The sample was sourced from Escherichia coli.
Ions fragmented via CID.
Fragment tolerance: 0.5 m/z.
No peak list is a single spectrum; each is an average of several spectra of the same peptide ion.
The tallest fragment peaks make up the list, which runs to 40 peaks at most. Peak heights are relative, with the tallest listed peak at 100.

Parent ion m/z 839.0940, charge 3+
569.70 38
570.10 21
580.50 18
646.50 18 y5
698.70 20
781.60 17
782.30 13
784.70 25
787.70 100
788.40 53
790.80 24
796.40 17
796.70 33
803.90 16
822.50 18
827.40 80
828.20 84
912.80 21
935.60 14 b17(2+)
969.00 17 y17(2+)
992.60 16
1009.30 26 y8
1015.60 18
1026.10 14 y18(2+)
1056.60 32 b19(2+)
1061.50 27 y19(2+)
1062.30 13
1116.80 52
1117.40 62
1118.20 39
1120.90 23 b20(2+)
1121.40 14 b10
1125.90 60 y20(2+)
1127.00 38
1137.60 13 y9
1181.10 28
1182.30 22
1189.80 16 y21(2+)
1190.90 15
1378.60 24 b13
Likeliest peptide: HQQADLSLVEAADKYAELEKEK (confidence 99%)
Theoretical neutral mass: 2514.2602 Da; Intensity explained: 25%; Protein: Uncharacterized protein YibL (yibL, P0ADK8); Protein's organism: Escherichia coli; Order not fixed by the main ion series: L6-E10, A11-D13, Y15-E17, L18-E19, E21-K22